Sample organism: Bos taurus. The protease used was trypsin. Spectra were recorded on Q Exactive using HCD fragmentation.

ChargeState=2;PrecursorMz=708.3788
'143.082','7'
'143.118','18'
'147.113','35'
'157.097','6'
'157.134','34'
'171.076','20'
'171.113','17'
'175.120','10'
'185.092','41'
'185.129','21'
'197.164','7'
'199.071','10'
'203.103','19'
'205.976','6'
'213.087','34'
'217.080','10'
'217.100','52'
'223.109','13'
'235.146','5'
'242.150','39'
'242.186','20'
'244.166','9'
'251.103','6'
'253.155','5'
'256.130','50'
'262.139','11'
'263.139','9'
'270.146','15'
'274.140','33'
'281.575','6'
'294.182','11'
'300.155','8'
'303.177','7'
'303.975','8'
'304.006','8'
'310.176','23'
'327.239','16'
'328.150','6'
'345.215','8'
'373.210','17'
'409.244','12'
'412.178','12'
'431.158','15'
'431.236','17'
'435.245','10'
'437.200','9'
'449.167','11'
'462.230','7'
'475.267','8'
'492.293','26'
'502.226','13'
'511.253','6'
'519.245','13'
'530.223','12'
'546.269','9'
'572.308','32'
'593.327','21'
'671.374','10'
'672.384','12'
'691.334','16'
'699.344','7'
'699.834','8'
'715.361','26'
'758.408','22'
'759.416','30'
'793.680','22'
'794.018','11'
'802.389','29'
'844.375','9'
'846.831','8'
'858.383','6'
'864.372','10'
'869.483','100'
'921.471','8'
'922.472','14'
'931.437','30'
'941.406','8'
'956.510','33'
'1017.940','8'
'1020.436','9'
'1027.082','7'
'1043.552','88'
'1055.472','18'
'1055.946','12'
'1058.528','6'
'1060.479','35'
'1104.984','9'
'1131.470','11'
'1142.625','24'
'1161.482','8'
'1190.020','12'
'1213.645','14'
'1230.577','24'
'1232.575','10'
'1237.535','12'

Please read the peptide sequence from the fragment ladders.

Precursor m/z = 708.3788, charge = 2+, neutral mass = 1414.743 Da.

y series read C-terminus first; origin at water plus a proton (19.018):
y1 175.120: +156.102 = R
y2 303.177: +128.057 = Q
y3 431.236: +128.059 = Q
y4 546.269: +115.033 = D
y? 869.483: +323.214 = an open gap
y? 956.510: +87.027 = S
y? 1043.552: +87.042 = S
y? 1142.625: +99.073 = V
y? 1213.645: +71.020 = A
Subtract the last y ion from the whole peptide (MH+): 202.11 = a mass that would fit T + T

b ladder, starting at 1.007 for a proton, read from the N-terminus:
b2 203.103: +202.096 = a gap that may be A + M, or T + T (this step gives no order)
b3 274.140: +71.037 = A
b4 373.210: +99.070 = V

The steps fix {202.096}AVSS{323.214}DQQR, where a mass stands for residues that they leave open.

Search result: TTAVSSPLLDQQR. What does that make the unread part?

202.096 = TT (calculated 202.095)
323.214 = PLL (calculated 323.221)
Whole peptide: calculated 1414.742 Da, measured 1414.743.

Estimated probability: 0.99
Fragment ions: {"y1+": 175.120, "b2-H2O+": 185.092, "b2+": 203.103, "b3-H2O+": 256.130, "b3+": 274.140, "y2+": 303.177, "a4+": 345.215, "b4+": 373.210, "y3+": 431.236, "y7++": 435.245, "y4+": 546.269, "y7+": 869.483, "y8+": 956.510, "y9+": 1043.552, "y10+": 1142.625, "y11+": 1213.645}
Another precursor seems to contribute: ALGLEESPVQEDK (2+, m/z 707.86): y1+ 147.113, b2+ 185.129, b3+ 242.150, y2+ 262.139, y6+ 715.361, y7+ 802.389, y8+ 931.437, y9+ 1060.479